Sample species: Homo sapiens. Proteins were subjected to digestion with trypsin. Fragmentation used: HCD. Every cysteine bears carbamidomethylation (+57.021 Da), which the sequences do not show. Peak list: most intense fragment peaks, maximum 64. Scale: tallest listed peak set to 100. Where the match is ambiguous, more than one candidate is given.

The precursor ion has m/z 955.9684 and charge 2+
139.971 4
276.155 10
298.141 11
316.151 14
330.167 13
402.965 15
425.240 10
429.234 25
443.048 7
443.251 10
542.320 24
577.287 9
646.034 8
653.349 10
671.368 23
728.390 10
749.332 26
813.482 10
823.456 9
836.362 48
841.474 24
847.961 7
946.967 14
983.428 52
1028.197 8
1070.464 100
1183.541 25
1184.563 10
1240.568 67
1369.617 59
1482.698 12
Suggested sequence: VSELLQ[Deamidated]GLSFSGDSDVEK [almost certain, 99%]
Modifications: deamidation on Q6
Calculated mass: 1909.9157 Da
Mass error: +3.4 ppm
Explained intensity: 88%
Protein: PiggyBac transposable element-derived protein 1 (PGBD1, Q96JS3)
Location: 350-367
Neutral mass: 1909.922 Da
Matched peaks:
y2 276.155
b3-H2O 298.141
b3 316.151
SEL internal 330.167
b4 429.234
SELL internal 443.251
b5 542.320
y5 577.287
b6-H2O 653.349
b6 671.368
b7 728.390
y7 749.332
b8-H2O 823.456
y8 836.362
b8 841.474
precursor-H2O 2+ 946.967
y9 983.428
y10 1070.464
y11 1183.541
y12 1240.568
y13 1369.617
y14 1482.698